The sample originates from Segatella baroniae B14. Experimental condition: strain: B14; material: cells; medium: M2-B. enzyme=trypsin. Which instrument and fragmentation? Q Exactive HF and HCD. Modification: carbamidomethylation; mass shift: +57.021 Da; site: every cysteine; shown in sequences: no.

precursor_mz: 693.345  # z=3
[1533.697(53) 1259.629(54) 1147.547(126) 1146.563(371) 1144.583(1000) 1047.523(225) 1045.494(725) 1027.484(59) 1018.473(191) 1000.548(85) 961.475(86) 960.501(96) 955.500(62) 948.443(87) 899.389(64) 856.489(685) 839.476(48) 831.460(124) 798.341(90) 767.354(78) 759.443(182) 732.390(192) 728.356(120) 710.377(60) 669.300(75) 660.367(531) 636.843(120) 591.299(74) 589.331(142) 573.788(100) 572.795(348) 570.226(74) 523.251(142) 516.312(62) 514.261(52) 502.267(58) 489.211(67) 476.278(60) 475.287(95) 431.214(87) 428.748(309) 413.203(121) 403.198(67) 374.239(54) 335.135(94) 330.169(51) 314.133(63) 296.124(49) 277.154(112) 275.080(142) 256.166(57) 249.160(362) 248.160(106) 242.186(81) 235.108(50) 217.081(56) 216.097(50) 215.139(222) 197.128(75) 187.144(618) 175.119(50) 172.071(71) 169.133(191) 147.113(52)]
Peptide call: TITDLSGTSSDGSPVANTNIK - 99%
Mods: none
Chemical formula: C85H144N24O36
Explained intensity: 33%
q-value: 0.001
Source protein: Outer membrane protein (PBR_0332, D8DXY3)
Protein positions: 797-817
Termini: one end was not made by the enzyme
Fragment matches: {"147.113": "y1", "374.239": "y3", "475.287": "y4", "589.331": "y5", "660.367": "y6", "759.443": "y7", "856.489": "y8", "428.748": "y8²⁺", "1000.548": "y10", "215.139": "b2", "431.214": "b4", "242.186": "y2-H2O", "197.128": "b2-H2O", "413.203": "b4-H2O", "187.144": "a2"}